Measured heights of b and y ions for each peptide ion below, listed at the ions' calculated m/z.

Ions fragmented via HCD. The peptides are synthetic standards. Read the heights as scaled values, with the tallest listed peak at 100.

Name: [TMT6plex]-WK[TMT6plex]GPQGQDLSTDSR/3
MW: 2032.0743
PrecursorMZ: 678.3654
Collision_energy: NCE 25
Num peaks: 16
175.1190 3 y1
262.1510 62 y2
387.2574 2 b2++
415.7681 1 b3++
416.2495 2 b1
528.3237 4 b5++
556.8345 1 b6++
620.8638 2 b7++
734.9193 4 b9++
778.4353 3 b10++
793.3687 1 y7
809.4233 5 y13++
828.9591 1 b11++
886.4726 100 b12++
929.9886 3 b13++
978.4487 2 y9

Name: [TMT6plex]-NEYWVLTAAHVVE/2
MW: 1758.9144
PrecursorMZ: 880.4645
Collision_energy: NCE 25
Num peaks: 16
473.2557 2 b2
483.2562 7 y4
554.2933 3 y5
625.3304 2 y6
636.3190 2 b3
707.8694 72 b10++
726.3781 3 y7
757.4037 100 b11++
806.9379 64 b12++
822.3984 1 b4
839.4622 2 y8
921.4668 3 b5
1034.5509 4 b6
1135.5985 2 b7
1206.6356 3 b8
1277.6727 12 b9

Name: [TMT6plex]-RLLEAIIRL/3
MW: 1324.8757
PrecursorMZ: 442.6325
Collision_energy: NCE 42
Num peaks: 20
132.1019 7 y1
193.6393 48 b1++
201.1472 2 y3++
250.1813 8 b2++
288.2030 46 y2
306.7234 8 b3++
371.2447 80 b4++
386.2713 9 b1
401.2871 71 y3
406.7632 100 b5++
463.3052 51 b6++
514.3712 26 y4
519.8473 13 b7++
585.4083 48 y5
714.4509 40 y6
741.4821 23 b4
812.5192 35 b5
827.5349 22 y7
925.6032 10 b6
940.6190 5 y8

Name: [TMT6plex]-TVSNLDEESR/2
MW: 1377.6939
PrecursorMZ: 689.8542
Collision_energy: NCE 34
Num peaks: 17
175.1190 44 y1
262.1510 97 y2
331.2179 32 b1
391.1936 24 y3
430.2863 25 b2
517.3184 10 b3
520.2361 100 y4
631.3613 23 b4
635.2631 8 y5
744.4453 21 b5
748.3472 5 y6
859.4723 83 b6
949.4221 21 y8
988.5148 17 b7
1048.4906 20 y9
1117.5575 33 b8
1204.5895 10 b9

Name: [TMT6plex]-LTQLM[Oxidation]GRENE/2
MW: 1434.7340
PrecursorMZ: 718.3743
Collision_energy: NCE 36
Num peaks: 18
148.0604 7 y1
262.1034 17 y2
343.2543 100 b1
391.1460 3 y3
444.3019 43 b2
523.3049 13 b7++
547.2471 5 y4
572.3605 67 b3
587.8262 5 b8++
604.2686 27 y5
644.8477 33 b9++
685.4446 70 b4
751.3040 5 y6
832.4800 11 b5
864.3880 5 y7
889.5015 5 b6
992.4466 3 y8
1093.4943 9 y9

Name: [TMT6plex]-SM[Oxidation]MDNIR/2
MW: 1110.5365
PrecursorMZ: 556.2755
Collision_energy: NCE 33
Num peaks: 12
175.1190 52 y1
288.2030 18 y2
317.2022 8 b1
402.2459 100 y3
464.2376 5 b2
517.2729 7 y4
595.2781 6 b3
648.3134 5 y5
710.3051 32 b4
795.3488 3 y6
824.3480 19 b5
937.4321 9 b6

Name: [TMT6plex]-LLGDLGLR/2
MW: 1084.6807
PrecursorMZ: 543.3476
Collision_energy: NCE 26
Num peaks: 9
175.1190 14 y1
343.2543 8 b1
458.3085 100 y4
628.3867 82 b4
630.3569 3 y6
741.4708 2 b5
743.4410 6 y7
798.4922 7 b6
911.5764 7 b7

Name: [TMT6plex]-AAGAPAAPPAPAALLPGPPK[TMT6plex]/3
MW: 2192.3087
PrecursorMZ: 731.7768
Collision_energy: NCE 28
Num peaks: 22
285.6943 10 y3++
314.2050 1 y4++
362.7314 20 y5++
376.2757 3 y1
419.2734 3 y6++
473.3285 3 y2
500.3030 4 b4
570.3813 15 y3
595.3790 1 y10++
627.4027 7 y4
668.3929 6 b6
724.4555 100 y5
727.9503 6 y13++
739.4300 63 b7
836.4828 2 b8
837.5396 4 y6
950.6236 1 y7
1004.5726 25 b10
1189.7506 1 y10
1243.6996 1 b13
1356.7837 2 b14
1469.8678 3 b15

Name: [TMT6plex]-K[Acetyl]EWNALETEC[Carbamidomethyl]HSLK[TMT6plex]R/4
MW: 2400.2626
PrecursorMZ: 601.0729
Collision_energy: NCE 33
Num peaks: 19
175.1190 14 y1
358.2025 21 b3++
400.2757 16 b1
415.2239 23 b4++
435.2796 6 y5++
450.7425 59 b5++
501.2713 3 y10+++
515.2949 17 y6++
524.9504 4 y11+++
529.3184 52 b2
579.8162 12 y7++
630.3400 75 y8++
686.8510 21 b9++
694.8613 100 y9++
715.3976 18 b3
751.4034 49 y10++
786.9219 22 y11++
829.4406 22 b4
900.4777 33 b5